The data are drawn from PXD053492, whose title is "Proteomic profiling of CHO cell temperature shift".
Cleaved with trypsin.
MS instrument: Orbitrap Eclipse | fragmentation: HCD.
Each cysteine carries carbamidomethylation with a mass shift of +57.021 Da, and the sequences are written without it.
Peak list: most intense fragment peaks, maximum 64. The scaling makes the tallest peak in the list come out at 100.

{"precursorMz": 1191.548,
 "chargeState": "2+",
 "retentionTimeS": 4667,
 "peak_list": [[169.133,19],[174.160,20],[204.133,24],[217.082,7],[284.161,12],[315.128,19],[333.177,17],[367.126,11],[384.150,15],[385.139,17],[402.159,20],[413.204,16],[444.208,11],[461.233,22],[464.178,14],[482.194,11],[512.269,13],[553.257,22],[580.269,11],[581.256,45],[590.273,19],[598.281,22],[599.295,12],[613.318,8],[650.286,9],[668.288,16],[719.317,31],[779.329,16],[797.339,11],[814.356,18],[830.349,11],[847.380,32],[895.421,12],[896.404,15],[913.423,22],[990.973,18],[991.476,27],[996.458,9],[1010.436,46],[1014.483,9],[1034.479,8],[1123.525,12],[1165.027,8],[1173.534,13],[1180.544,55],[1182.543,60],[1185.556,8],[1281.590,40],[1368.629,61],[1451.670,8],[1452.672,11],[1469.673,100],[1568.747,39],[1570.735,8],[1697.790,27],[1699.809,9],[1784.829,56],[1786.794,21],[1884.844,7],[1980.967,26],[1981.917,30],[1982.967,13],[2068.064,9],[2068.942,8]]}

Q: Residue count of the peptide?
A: It has 22 residues.

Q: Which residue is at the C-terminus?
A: Residue: lysine (K).

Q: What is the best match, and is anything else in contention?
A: QGESPVSEVTSTGLYQEEQEGK, very strong

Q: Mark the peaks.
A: y2 (204.133), y3 (333.177), y4 (461.233), y5 (590.273), y6 (719.317), y7 (847.380), y8 (1010.436), y9 (1123.525), y10 (1180.544), y11 (1281.590), y12 (1368.629), y13 (1469.673), y14 (1568.747), y15 (1697.790), y16 (1784.829), y18 (1980.967), y18++ (990.973), y19++ (1034.479), b3 (315.128), b4 (402.159), b6 (598.281), b8 (814.356), b9 (913.423), b10 (1014.483), y4-NH3 (444.208), y7-NH3 (830.349), y13-H2O (1451.670), y13-NH3 (1452.672), b4-H2O (384.150), b4-NH3 (385.139), b5-NH3 (482.194), b6-H2O (580.269), b6-NH3 (581.256), b7-NH3 (668.288), b8-NH3 (797.339), b9-H2O (895.421), b9-NH3 (896.404), b10-H2O (996.458), prec-H2O++ (1182.543), internal-ES (217.082), internal-SPV (284.161), internal-ESPV (413.204), internal-PVSEV (512.269), internal-PVSEVT (613.318), y18++ M+1 (991.476)

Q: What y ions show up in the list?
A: y2, y3, y4, y5, y6, y7, y8, y9, y10, y11, y12, y13, y14, y15, y16, y18 and y19.

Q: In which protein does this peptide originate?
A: Microtubule-associated protein 1B isoform X2 (Map1b, A0A9J7GQS9), residues 1471 to 1492 (shared; other genes: 1).